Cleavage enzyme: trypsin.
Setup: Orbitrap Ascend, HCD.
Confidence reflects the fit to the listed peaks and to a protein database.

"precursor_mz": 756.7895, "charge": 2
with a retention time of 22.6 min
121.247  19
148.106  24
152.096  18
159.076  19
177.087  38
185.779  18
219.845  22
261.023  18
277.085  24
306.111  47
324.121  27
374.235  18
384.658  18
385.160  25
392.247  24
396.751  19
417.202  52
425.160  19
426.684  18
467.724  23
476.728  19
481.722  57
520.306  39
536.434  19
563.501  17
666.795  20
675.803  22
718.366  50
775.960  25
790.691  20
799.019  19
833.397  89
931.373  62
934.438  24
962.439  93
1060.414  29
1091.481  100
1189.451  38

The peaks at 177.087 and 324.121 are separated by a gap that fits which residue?
The peaks are 147.034 apart, matching methionine (M) with oxidation with residue mass 147.035.

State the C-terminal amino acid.
Glycine [G].

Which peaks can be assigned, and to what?
y2 +TG (177.087) | y3 +M(ox) (324.121) | b1 +(tmtpro)-S (392.247) | b2 +Q (520.306) | b5 +T(ph)DD (931.373) | b6 +E (1060.414) | b7 +E (1189.451) | y2-H2O (159.076) | y3-H2O (306.111) | b4-H3PO4 (718.366) | b5-H3PO4 (833.397) | b6-H3PO4 (962.439) | b7-H3PO4 (1091.481) | EM(ox) internal (277.085)

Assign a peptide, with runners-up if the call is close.
1. (tmtpro)-SQT(ph)DDEEM(ox)TG, 98%

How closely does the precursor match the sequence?
Error -1.0 ppm vs. calculated m/z 756.7902.